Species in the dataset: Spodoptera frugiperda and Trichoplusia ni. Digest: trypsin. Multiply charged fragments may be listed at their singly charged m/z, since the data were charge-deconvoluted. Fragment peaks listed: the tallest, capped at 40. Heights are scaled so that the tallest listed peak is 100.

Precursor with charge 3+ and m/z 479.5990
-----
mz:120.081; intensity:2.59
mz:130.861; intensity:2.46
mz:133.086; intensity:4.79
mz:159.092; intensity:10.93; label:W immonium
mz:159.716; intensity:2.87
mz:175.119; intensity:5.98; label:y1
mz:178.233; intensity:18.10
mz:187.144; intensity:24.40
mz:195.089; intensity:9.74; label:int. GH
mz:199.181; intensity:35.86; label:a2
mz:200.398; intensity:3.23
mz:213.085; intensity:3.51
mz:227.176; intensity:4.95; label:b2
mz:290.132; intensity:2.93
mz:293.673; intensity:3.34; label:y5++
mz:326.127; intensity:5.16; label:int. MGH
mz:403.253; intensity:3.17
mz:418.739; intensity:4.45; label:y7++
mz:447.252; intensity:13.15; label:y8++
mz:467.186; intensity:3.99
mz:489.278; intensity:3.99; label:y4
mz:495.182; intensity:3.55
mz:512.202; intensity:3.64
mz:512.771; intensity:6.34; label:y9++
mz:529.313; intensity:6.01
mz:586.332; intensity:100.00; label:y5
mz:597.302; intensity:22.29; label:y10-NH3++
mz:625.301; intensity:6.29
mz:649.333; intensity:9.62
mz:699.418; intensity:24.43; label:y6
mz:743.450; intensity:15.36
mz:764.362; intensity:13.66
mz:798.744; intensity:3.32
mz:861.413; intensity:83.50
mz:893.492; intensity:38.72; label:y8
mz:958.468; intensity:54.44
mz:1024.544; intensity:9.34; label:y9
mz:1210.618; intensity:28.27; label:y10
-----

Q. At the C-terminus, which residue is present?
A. Arginine, i.e. R.

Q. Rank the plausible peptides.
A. ILWMGHLPSQVR
Conf.: 0.99

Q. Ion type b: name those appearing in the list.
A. b2.

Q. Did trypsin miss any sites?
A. No.